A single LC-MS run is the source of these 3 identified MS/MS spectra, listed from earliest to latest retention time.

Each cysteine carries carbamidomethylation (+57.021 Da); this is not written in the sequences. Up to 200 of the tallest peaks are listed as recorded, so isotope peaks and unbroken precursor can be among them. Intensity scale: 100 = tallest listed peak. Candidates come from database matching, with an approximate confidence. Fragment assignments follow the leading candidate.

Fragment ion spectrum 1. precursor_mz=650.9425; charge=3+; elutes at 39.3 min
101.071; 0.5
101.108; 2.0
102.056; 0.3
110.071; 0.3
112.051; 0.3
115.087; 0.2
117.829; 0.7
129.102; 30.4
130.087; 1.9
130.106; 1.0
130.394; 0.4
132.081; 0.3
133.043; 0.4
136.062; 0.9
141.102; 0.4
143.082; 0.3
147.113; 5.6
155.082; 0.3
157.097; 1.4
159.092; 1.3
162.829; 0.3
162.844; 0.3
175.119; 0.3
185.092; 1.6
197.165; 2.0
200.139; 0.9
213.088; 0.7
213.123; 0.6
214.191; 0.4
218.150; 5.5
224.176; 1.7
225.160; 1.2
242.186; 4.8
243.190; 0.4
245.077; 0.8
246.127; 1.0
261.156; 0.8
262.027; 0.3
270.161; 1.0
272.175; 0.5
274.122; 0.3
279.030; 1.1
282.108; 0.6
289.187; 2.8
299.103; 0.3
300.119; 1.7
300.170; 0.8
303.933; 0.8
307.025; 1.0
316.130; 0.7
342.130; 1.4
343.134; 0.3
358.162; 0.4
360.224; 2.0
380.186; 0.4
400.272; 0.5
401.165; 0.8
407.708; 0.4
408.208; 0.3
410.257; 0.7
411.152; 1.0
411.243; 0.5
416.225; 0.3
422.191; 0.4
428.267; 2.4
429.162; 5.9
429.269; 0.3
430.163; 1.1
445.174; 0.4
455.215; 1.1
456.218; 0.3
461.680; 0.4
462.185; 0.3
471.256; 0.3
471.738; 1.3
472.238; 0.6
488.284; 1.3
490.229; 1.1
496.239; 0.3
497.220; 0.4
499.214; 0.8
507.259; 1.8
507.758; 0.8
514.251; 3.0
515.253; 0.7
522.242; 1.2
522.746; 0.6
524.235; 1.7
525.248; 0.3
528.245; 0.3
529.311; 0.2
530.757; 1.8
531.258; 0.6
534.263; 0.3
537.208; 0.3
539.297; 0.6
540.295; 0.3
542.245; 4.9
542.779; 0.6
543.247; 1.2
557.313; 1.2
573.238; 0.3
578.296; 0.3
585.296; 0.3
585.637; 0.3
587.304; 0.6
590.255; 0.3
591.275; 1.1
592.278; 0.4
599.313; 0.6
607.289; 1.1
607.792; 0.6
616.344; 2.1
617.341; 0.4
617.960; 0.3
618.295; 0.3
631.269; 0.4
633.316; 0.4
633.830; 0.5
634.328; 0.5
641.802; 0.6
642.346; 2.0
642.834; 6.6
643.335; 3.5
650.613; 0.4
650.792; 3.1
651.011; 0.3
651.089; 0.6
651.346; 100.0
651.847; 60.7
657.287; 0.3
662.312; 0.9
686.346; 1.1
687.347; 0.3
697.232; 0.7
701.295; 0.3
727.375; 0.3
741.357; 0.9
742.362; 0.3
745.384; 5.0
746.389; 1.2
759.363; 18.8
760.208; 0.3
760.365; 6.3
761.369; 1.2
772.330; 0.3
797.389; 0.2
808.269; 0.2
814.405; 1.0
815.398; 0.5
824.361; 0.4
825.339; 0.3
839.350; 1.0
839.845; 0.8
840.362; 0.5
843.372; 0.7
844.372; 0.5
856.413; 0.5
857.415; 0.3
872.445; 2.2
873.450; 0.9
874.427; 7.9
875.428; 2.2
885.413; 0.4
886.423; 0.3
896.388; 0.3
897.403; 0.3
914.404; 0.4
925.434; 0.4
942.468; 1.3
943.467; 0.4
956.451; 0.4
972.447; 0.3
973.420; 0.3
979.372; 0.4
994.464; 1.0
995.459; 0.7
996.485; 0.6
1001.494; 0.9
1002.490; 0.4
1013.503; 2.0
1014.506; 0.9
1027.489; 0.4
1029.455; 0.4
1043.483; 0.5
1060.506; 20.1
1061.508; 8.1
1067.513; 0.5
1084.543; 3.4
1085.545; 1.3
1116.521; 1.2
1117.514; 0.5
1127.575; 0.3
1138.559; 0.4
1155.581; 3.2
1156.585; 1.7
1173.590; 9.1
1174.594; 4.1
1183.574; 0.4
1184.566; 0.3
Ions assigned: 175.119 -> y_1 +R, 537.208 -> y_4 +DSC, 697.232 -> y_5 +C, 461.680 -> y_7++ +PQ, 979.372 -> y_8 +G, 839.350 -> y_14++, 274.122 -> b_2 +CL, 590.255 -> b_4 +CR, 972.447 -> b_8, 1029.455 -> b_9 +G, 808.269 -> y_6-NH3, 573.238 -> b_4-NH3, 133.043 -> a_1, 246.127 -> a_2, 101.071 -> imm(Q), 102.056 -> imm(E), 462.185 -> y_7++ 13C, 839.845 -> y_14++ 13C
Peptide: CLCRPGVEGPQCDSCR
ID confidence: very likely
Alternatives: nothing close
PTMs: only the fixed ones | Calculated mass: 1949.7965 Da | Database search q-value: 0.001
Probably mixed in: KLWEEQQAAAK (2+), giving 147.113 -> y_1, 218.150 -> y_2, 242.186 -> b_2, 289.187 -> y_3, 360.224 -> y_4, 428.267 -> b_3, 488.284 -> y_5, 616.344 -> y_6, 686.346 -> b_5, 745.384 -> y_7, 814.405 -> b_6, 874.427 -> y_8, 942.468 -> b_7, 1013.503 -> b_8, 1060.506 -> y_9, 1084.543 -> b_9, 1155.581 -> b_10, 1173.590 -> y_10

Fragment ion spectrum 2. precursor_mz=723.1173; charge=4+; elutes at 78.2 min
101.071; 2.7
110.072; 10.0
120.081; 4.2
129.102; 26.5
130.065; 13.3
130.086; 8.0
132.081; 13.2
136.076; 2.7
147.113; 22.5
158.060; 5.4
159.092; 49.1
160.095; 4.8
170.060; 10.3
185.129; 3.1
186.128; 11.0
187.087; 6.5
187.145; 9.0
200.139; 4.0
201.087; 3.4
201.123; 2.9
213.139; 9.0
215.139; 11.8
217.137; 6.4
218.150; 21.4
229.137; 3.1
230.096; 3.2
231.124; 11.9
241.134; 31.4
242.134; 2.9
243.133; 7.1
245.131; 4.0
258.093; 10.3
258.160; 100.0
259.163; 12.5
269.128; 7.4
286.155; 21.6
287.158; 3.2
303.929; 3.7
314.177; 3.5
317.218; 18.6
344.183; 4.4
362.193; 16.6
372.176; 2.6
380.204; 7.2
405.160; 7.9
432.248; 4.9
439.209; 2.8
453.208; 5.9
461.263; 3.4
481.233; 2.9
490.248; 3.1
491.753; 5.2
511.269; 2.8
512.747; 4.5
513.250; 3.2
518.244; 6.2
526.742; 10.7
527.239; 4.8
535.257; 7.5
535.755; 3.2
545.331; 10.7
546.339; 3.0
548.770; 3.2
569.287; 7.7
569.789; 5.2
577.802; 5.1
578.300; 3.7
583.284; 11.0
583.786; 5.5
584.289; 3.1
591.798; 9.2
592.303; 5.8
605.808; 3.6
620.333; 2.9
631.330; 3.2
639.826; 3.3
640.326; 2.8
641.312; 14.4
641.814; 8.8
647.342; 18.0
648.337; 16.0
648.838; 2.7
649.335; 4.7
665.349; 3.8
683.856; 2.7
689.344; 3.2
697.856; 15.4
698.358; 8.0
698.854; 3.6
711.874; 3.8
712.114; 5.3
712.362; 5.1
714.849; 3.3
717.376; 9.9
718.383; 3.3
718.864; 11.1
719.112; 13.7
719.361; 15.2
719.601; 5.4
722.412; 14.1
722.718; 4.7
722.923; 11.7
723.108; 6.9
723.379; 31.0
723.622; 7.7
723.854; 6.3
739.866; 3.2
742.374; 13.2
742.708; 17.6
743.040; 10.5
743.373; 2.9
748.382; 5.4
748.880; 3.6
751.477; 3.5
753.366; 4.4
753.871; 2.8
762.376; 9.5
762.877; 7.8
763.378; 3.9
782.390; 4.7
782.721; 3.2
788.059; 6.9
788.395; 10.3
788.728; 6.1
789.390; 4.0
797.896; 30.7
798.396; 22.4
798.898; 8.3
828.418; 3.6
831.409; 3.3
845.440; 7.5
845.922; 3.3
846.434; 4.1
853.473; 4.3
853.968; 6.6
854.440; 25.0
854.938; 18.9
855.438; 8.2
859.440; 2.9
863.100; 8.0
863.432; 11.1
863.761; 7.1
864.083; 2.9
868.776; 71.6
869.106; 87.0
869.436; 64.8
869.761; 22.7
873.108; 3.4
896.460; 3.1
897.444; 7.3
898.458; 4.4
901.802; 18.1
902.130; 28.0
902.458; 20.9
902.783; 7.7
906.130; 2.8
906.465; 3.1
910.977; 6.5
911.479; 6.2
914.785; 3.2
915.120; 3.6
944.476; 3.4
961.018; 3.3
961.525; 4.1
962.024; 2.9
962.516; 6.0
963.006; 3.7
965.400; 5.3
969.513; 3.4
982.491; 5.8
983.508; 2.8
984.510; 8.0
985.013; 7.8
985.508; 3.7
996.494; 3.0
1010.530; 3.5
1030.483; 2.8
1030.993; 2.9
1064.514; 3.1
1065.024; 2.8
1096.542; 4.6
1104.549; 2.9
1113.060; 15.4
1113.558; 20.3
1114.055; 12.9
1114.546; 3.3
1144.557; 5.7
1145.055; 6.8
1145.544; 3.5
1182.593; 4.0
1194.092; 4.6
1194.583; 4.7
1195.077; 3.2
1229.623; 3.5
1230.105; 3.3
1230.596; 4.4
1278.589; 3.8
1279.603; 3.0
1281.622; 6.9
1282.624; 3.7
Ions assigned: 147.113 -> y_1 +K, 218.150 -> y_2 +A, 317.218 -> y_3 +V, 432.248 -> y_4 +D, 545.331 -> y_5 +I, 717.376 -> y_7 +GD, 845.440 -> y_8 +Q, 982.491 -> y_9 +H, 491.753 -> y_9++, 1096.542 -> y_10 +N, 548.770 -> y_10++, 1281.622 -> y_12 +GQ, 641.312 -> y_12++, 697.856 -> y_13++ +I, 762.376 -> y_14++ +E, 797.896 -> y_15++ +A, 854.440 -> y_16++ +I, 910.977 -> y_17++ +I, 984.510 -> y_18++ +F, 1113.060 -> y_20++ +PC, 742.374 -> y_20+++, 788.059 -> y_21+++ +H, 868.776 -> y_24+++ +GGK, 901.802 -> y_25+++ +V, 286.155 -> b_2 +WV, 665.349 -> b_6, 535.257 -> b_9++ +PCF, 1182.593 -> b_10 +I, 591.798 -> b_10++, 648.337 -> b_11++ +I, 683.856 -> b_12++ +A, 748.382 -> b_13++ +E, 782.390 -> b_21+++, 1229.623 -> b_22++ +I, 129.102 -> y_1-H2O, 130.086 -> y_1-NH3, 200.139 -> y_2-H2O, 201.123 -> y_2-NH3, 828.418 -> y_8-NH3, 689.344 -> y_13-NH3++, 753.366 -> y_14-H2O++, 845.922 -> y_16-NH3++, 1104.549 -> y_20-NH3++, 511.269 -> b_5-NH3, 647.342 -> b_6-H2O, 453.208 -> b_8-NH3++, 526.742 -> b_9-NH3++, 583.284 -> b_10-NH3++, 639.826 -> b_11-NH3++, 739.866 -> b_13-NH3++, 258.160 -> a_2, 718.864 -> precursor-NH3++++, 185.129 -> internal IA, 201.087 -> internal AE, 215.139 -> internal EI-CO, 230.096 -> internal PC-CO, 243.133 -> internal EI, 258.093 -> internal PC, 380.204 -> internal GGKH, 405.160 -> internal PCF, 518.244 -> internal PCFI, 631.330 -> internal PCFII, 101.071 -> imm(Q), 110.072 -> imm(H), 120.081 -> imm(F), 159.092 -> imm(W), 160.095 -> imm(W) 13C, 259.163 -> a_2 13C, 287.158 -> b_2 13C, 527.239 -> b_9-NH3++ 13C, 535.755 -> b_9++ 13C, 546.339 -> y_5 13C, 583.786 -> b_10-NH3++ 13C, 584.289 -> b_10-NH3++ 13C2, 592.303 -> b_10++ 13C, 640.326 -> b_11-NH3++ 13C, 641.814 -> y_12++ 13C, 648.838 -> b_11++ 13C, 698.358 -> y_13++ 13C, 698.854 -> y_13++ 13C2, 718.383 -> y_7 13C, 719.112 -> precursor-NH3++++ 13C, 719.361 -> precursor-NH3++++ 13C2, 742.708 -> y_20+++ 13C, 743.040 -> y_20+++ 13C2, 743.373 -> y_20+++ 13C3, 748.880 -> b_13++ 13C, 753.871 -> y_14-H2O++ 13C, 762.877 -> y_14++ 13C, 763.378 -> y_14++ 13C2, 782.721 -> b_21+++ 13C, 788.395 -> y_21+++ 13C, 788.728 -> y_21+++ 13C2, 798.396 -> y_15++ 13C, 798.898 -> y_15++ 13C2, 854.938 -> y_16++ 13C, 855.438 -> y_16++ 13C2, 869.106 -> y_24+++ 13C, 869.436 -> y_24+++ 13C2, 902.130 -> y_25+++ 13C, 902.458 -> y_25+++ 13C2, 911.479 -> y_17++ 13C, 985.013 -> y_18++ 13C, 985.508 -> y_18++ 13C2, 1113.558 -> y_20++ 13C, 1114.055 -> y_20++ 13C2, 1282.624 -> y_12 13C
Peptide: WVGGKHPCFIIAEIGQNHQGDIDVAK
ID confidence: near certain
Alternatives: nothing close
PTMs: only the fixed ones | Calculated mass: 2888.4392 Da | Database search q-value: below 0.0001

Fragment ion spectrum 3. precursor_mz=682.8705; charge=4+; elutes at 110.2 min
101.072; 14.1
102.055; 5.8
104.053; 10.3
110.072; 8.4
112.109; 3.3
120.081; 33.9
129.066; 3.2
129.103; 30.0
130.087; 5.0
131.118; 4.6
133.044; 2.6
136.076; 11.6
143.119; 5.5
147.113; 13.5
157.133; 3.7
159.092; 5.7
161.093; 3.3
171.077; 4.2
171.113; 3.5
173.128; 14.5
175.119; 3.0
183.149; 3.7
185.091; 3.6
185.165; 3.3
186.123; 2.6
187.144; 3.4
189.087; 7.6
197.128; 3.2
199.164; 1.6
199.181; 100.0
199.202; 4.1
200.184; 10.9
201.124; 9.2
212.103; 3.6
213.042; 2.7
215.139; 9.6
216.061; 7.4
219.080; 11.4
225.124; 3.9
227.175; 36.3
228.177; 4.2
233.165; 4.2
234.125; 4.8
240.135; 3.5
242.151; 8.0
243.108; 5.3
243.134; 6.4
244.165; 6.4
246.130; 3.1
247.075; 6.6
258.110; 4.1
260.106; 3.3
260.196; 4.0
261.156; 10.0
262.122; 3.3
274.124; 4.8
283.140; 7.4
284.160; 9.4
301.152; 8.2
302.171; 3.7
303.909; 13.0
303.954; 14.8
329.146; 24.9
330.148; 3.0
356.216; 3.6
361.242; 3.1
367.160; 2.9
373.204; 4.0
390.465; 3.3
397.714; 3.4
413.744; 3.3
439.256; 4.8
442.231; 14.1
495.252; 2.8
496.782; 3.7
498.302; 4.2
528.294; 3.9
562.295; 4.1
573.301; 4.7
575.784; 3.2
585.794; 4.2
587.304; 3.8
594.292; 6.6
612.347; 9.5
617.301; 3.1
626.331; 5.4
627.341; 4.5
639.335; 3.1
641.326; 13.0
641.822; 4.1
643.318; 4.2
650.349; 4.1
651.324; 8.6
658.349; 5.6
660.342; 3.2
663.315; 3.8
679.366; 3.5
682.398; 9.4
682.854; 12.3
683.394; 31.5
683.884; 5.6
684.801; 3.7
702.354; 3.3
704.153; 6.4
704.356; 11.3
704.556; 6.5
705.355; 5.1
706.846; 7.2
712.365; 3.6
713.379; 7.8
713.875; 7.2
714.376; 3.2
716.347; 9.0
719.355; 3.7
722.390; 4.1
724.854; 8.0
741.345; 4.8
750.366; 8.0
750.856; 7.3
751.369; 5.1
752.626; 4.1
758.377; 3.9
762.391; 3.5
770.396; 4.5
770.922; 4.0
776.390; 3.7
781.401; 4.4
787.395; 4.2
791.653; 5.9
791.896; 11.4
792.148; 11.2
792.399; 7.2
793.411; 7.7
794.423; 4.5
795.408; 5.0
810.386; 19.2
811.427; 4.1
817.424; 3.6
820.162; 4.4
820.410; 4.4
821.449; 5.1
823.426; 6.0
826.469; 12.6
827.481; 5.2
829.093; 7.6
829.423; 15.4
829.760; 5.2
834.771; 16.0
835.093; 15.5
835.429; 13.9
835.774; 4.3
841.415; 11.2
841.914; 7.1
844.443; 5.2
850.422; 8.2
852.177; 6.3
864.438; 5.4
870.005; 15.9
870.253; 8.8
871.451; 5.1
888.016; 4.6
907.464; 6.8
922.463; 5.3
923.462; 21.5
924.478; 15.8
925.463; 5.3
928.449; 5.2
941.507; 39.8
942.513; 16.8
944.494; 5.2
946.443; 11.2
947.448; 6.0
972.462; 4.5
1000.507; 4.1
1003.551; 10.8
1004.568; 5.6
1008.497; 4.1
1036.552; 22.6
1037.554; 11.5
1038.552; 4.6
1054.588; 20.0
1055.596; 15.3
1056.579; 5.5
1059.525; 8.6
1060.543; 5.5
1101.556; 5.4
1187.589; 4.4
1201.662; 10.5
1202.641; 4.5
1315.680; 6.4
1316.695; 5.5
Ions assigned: 147.113 -> y_1 +K, 260.196 -> y_2 +L, 361.242 -> y_3 +T, 498.302 -> y_4 +H, 612.347 -> y_5 +N, 826.469 -> y_7 +TL, 413.744 -> y_7++, 941.507 -> y_8 +D, 1054.588 -> y_9 +I, 1201.662 -> y_10 +F, 1315.680 -> y_11 +N, 658.349 -> y_11++, 722.390 -> y_12++ +Q, 944.494 -> y_16++, 834.771 -> y_22+++, 626.331 -> y_22++++, 227.175 -> b_2 +II, 129.103 -> y_1-H2O, 130.087 -> y_1-NH3, 924.478 -> y_8-NH3, 713.379 -> y_12-H2O++, 829.423 -> b_15-NH3++, 199.181 -> a_2, 284.160 -> internal IST-H2O, 302.171 -> internal IST, 101.072 -> imm(Q), 102.055 -> imm(E), 110.072 -> imm(H), 120.081 -> imm(F), 200.184 -> a_2 13C, 228.177 -> b_2 13C, 713.875 -> y_12-H2O++ 13C, 714.376 -> y_12-H2O++ 13C2, 942.513 -> y_8 13C, 1055.596 -> y_9 13C
Peptide: IISTLANKSDEIQNFIDTLNHTLK
ID confidence: very likely
Alternatives: nothing close
PTMs: none | Calculated mass: 2727.4443 Da | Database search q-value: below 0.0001

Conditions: Sample organism: Mus musculus. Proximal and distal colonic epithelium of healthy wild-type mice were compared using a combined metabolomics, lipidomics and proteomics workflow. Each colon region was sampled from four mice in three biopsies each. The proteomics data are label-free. Sample details: genotype: wild type; health: healthy. Proteins were digested with trypsin. Instrument = Q Exactive HF-X; fragmentation = HCD.